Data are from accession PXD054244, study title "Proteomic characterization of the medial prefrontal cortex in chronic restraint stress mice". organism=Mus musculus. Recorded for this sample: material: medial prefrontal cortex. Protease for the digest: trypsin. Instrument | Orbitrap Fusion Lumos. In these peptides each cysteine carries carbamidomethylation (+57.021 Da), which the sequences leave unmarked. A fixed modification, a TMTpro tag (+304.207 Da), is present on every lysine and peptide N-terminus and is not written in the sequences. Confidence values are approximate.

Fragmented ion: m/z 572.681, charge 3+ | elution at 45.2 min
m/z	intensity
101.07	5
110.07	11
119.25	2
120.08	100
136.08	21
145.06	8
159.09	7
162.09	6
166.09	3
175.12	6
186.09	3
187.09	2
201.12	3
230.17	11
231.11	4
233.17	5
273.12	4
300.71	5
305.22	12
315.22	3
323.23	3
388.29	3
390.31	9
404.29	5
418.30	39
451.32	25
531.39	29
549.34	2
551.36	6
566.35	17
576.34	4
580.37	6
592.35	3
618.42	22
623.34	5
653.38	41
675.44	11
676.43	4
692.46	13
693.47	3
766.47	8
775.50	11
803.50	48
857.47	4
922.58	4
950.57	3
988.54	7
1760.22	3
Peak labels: 451.32 -> y1 +K, 566.35 -> y2 +D, 653.38 -> y3 +S, 766.47 -> y4 +L, 418.30 -> b1 +I, 531.39 -> b2 +I, 618.42 -> b3 +S, 675.44 -> b4 +G, 803.50 -> b5 +Q, 950.57 -> b6 +F, 390.31 -> a1, 145.06 -> SG internal, 186.09 -> GQ internal, 201.12 -> IS internal, 273.12 -> SGQ internal, 101.07 -> immonium Q, 120.08 -> immonium F, 305.22 -> tag ion
Leading candidate: IISGQFLSDK - almost certain, 99%
Mods: only the fixed ones; Calculated monoisotopic mass: 1715.0115 Da; Intensity explained: 69%; Stretches of unproven order: none